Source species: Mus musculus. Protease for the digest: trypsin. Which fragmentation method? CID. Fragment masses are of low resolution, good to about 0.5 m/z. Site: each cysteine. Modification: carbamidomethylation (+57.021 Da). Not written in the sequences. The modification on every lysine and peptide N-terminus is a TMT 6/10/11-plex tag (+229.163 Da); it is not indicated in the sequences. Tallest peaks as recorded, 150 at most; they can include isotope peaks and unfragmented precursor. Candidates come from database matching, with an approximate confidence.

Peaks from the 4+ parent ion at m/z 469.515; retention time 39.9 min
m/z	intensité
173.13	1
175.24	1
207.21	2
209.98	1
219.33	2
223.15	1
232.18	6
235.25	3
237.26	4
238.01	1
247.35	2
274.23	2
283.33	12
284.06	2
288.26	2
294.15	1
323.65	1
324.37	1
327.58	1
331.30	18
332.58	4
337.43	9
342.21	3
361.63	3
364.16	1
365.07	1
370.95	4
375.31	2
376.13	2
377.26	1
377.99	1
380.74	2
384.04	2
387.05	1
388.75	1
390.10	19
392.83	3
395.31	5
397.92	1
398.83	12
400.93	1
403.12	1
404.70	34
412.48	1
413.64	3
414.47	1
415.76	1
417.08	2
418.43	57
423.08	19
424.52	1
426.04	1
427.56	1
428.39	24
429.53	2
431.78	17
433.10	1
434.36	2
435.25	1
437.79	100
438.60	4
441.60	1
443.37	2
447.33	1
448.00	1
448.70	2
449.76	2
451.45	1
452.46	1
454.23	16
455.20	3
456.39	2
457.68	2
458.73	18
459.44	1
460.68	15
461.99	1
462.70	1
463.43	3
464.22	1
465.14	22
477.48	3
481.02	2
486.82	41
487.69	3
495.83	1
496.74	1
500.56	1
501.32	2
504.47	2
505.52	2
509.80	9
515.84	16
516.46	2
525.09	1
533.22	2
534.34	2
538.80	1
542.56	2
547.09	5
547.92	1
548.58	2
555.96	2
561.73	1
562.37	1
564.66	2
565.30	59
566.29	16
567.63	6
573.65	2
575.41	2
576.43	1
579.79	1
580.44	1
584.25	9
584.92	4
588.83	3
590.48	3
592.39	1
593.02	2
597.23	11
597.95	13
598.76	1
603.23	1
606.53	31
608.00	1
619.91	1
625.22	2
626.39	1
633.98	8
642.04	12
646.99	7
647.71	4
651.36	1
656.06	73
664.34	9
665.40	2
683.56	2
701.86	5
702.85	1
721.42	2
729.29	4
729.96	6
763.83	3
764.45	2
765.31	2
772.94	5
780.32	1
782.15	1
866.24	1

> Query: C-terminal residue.
R, that is, arginine.

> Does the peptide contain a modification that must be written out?
None.

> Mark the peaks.
- y2, 232.18
- y5²⁺, 283.33
- y3, 331.30
- b7³⁺, 337.43
- b9³⁺, 404.70
- y4, 418.43
- b10³⁺, 437.79
- parent-H2O⁴⁺, 465.14
- b11³⁺, 486.82
- b7²⁺, 505.52
- b12³⁺, 515.84
- b8²⁺, 555.96
- y5, 565.30
- y5 M+1, 566.29
- y11²⁺, 575.41
- b9²⁺, 606.53
- b10²⁺, 656.06
- y6, 664.34
- y6 M+1, 665.40
- y13²⁺, 701.86
- y7, 765.31

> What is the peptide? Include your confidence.
SRPRPGETTVFSVGR (near certain, 99%)

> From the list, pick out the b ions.
b7, b8, b9, b10, b11 and b12.